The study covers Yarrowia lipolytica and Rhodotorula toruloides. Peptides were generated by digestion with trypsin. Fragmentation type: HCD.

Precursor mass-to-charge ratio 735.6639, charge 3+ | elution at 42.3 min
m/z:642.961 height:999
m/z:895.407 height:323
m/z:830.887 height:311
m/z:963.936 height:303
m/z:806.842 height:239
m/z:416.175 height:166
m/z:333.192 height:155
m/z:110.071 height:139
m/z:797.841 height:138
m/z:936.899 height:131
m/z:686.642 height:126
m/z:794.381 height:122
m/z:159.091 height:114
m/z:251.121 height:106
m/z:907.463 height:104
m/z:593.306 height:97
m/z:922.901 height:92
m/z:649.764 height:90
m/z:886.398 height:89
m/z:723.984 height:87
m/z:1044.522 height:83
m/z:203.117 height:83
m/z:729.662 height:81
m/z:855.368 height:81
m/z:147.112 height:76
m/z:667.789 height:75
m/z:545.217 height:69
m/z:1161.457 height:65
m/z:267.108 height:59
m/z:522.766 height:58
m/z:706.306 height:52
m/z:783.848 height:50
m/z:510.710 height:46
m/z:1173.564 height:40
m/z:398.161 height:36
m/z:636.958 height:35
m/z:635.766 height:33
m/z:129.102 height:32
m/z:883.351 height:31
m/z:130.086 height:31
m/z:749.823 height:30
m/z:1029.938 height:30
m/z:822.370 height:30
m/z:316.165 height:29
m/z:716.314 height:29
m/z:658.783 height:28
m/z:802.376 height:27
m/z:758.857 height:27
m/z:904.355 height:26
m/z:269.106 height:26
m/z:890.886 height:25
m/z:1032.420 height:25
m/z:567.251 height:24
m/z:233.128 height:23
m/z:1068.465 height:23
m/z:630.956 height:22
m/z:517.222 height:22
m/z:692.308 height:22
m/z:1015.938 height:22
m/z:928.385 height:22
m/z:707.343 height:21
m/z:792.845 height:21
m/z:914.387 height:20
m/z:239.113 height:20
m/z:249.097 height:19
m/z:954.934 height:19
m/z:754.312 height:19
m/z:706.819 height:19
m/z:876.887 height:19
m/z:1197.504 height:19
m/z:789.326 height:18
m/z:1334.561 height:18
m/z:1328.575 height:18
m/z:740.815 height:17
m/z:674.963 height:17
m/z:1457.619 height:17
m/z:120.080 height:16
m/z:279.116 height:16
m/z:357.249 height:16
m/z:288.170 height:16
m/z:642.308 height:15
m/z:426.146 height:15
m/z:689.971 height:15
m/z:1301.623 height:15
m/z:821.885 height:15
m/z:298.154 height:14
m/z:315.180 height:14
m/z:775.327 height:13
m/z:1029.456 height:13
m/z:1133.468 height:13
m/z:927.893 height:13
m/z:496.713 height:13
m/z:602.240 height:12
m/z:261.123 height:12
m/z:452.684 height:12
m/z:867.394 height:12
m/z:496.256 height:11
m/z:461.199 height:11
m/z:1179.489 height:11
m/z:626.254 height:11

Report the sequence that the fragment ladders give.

The precursor is at m/z 735.6639, its charge is 3+, and its neutral mass is 2203.970 Da.

y series from the C-terminal end, starting value H2O + H+ (19.018):
y1 147.112: +128.094 = K
y2 333.192: +186.080 = W
y3 496.256: +163.064 = Y
y4 593.306: +97.050 = P
y5 707.343: +114.037 = N
y6 794.381: +87.038 = S
y7 907.463: +113.082 = L/I
y8 1044.522: +137.059 = H
y9 1173.564: +129.042 = E
y10 1301.623: +128.059 = Q
From the last y ion to the whole peptide (MH+): 903.35 = a gap, left open

Series: b; read from: N-terminus; start: a proton (1.007):
b2 279.116: +278.109 = a gap that fits D + Y, or F + M (order open)
b3 416.175: +137.059 = H
b4 545.217: +129.042 = E
b5 602.240: +57.023 = G
b 904.355: +302.115 = a gap, left open
b 1032.420: +128.065 = Q
b 1161.457: +129.037 = E

That gives (278.109 Da)HEG(302.115 Da)QEHLSNPYWK; these steps do not settle the rest. L is written for L/I.

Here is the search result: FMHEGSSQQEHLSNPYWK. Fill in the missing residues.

FM weighs 278.109, for the gap of 278.109.
SSQ weighs 302.123, for the gap of 302.115.
The peptide's calculated mass is 2203.975 Da.

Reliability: very high
Fragment annotation:
147.112  y1 +K
333.192  y2 +W
496.256  y3 +Y
593.306  y4 +P
707.343  y5 +N
794.381  y6 +S
907.463  y7 +L
1044.522  y8 +H
522.766  y8++
1173.564  y9 +E
1301.623  y10 +Q
758.857  y12++ +SQ
802.376  y13++ +S
830.887  y14++ +G
895.407  y15++ +E
963.936  y16++ +H
642.961  y16+++
1029.456  y17++ +M
686.642  y17+++
279.116  b2 +FM
416.175  b3 +H
545.217  b4 +E
602.240  b5 +G
904.355  b8 +SSQ
452.684  b8++
1032.420  b9 +Q
1161.457  b10 +E
649.764  b11++ +H
706.306  b12++ +L
749.823  b13++ +S
806.842  b14++ +N
855.368  b15++ +P
936.899  b16++ +Y
1029.938  b17++ +W
129.102  y1-H2O
130.086  y1-NH3
315.180  y2-H2O
316.165  y2-NH3
642.308  y10-H2O++
821.885  y14-H2O++
822.370  y14-NH3++
886.398  y15-H2O++
954.934  y16-H2O++
398.161  b3-H2O
740.815  b13-H2O++
797.841  b14-H2O++
927.893  b16-H2O++
928.385  b16-NH3++
251.121  a2
517.222  a4
1133.468  a10
729.662  precursor-H2O+++
233.128  int(PY-CO)
239.113  int(HE-CO)
249.097  int(HE-H2O)
261.123  int(PY)
267.108  int(HE)
269.106  int(MH)
110.071  imm(H)
120.080  imm(F)
159.091  imm(W)